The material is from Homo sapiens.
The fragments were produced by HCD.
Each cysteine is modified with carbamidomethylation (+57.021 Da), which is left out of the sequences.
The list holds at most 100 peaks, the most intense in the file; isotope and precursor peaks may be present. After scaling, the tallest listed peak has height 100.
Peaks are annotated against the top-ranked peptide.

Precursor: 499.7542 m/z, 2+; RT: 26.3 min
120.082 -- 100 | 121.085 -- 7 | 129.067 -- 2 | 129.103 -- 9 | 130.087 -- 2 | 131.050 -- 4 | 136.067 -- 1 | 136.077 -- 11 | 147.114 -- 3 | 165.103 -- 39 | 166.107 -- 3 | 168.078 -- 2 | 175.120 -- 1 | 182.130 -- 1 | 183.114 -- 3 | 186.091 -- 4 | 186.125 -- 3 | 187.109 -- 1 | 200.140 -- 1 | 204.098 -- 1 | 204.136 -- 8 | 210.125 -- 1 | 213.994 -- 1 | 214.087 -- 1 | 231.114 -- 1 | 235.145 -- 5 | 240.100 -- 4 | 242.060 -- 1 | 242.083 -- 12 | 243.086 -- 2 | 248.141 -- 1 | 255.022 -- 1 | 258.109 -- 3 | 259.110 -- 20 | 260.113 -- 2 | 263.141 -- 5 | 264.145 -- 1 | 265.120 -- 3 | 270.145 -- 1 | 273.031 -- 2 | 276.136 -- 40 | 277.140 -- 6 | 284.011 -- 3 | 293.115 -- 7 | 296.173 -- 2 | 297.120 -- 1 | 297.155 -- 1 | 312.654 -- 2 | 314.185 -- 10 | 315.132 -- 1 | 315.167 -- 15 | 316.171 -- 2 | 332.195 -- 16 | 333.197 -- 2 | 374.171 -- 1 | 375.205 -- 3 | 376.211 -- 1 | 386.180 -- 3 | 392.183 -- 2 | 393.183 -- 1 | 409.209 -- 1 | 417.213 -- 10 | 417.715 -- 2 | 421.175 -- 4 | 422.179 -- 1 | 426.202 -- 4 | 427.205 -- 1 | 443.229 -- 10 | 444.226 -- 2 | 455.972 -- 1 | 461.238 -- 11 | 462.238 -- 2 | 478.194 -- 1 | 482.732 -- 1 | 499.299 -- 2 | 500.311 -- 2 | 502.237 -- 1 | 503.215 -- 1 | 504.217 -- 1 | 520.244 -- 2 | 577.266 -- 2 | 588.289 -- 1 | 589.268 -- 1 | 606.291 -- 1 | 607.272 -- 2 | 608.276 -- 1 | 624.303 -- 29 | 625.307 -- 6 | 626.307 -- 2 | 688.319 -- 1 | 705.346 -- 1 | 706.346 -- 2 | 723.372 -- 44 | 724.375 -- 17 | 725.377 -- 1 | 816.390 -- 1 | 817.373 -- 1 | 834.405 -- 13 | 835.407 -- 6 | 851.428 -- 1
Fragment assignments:
* 147.114 = y1 +K
* 204.136 = y2 +G
* 332.195 = y3 +Q
* 461.238 = y4 +E
* 624.303 = y5 +Y
* 312.654 = y5++
* 723.372 = y6 +V
* 851.428 = y7 +Q
* 276.136 = b2 +FQ
* 375.205 = b3 +V
* 129.103 = y1-H2O
* 130.087 = y1-NH3
* 186.125 = y2-H2O
* 187.109 = y2-NH3
* 314.185 = y3-H2O
* 315.167 = y3-NH3
* 443.229 = y4-H2O
* 606.291 = y5-H2O
* 607.272 = y5-NH3
* 706.346 = y6-NH3
* 834.405 = y7-NH3
* 417.213 = y7-H2O++
* 259.110 = b2-NH3
* 248.141 = a2
* 235.145 = internal VY-CO
* 240.100 = internal EQ-H2O
* 258.109 = internal EQ
* 263.141 = internal VY
* 265.120 = internal YE-CO
* 293.115 = internal YE
* 297.120 = internal EQG-H2O
* 315.132 = internal EQG
* 374.171 = internal VYE-H2O
* 392.183 = internal VYE
* 421.175 = internal YEQ
* 478.194 = internal YEQG
* 520.244 = internal QVYE
* 120.082 = immonium F
* 136.077 = immonium Y
* 121.085 = immonium F isotope
* 260.113 = b2-NH3 isotope
* 264.145 = internal VY isotope
* 277.140 = b2 isotope
* 316.171 = y3-NH3 isotope
* 333.197 = y3 isotope
* 376.211 = b3 isotope
* 393.183 = internal VYE isotope
* 417.715 = y7-H2O++ isotope
* 422.179 = internal YEQ isotope
* 462.238 = y4 isotope
* 608.276 = y5-NH3 isotope
* 625.307 = y5 isotope
* 626.307 = y5 2nd isotope
* 724.375 = y6 isotope
* 725.377 = y6 2nd isotope
* 835.407 = y7-NH3 isotope
Best hit: FQVYEQGK
ID confidence: secure, 99%
Molecular formula: C46H67N11O14
Mass error: +7.0 ppm
From protein: Activin receptor type-1 (ACVR1, Q04771)
Species: Homo sapiens
Residues whose order the peaks leave open: none